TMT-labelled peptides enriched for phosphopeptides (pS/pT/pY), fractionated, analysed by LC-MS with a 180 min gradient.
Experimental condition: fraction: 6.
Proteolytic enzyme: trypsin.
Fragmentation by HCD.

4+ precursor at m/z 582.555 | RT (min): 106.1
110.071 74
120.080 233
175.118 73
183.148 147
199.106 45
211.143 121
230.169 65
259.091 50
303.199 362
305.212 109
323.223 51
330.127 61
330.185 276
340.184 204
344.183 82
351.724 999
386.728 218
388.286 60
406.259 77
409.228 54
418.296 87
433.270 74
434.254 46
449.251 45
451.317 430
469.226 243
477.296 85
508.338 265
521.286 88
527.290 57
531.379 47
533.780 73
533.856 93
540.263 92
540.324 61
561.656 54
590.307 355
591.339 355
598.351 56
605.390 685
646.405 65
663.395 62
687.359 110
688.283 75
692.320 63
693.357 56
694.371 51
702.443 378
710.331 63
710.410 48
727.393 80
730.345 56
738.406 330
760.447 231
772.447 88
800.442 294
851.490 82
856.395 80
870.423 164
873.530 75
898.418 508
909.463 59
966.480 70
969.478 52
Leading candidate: [TMTpro]-TDS[Phospho]PLPLEEASTPPGK[TMTpro] (prob. 99%)
Theoretical neutral mass: 2326.1955 Da | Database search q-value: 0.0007 | Precursor neutral mass: 2326.191 Da | Order not fixed by the main ion series: P4-L5, P6-T12
What each peak is:
451.317  y1
508.338  y2
605.390  y3
303.199  y3++
702.443  y4
351.724  y4++
406.259  b1
521.286  b2
688.283  b3
898.418  b5
590.307  b3-H3PO4
687.359  b4-H3PO4
800.442  b5-H3PO4
870.423  a5
183.148  internal PL-CO
199.106  internal TP
211.143  internal PL
259.091  internal EE
330.127  internal EEA
340.184  internal PLE
469.226  internal PLEE
540.263  internal PLEEA
305.212  cleaved tag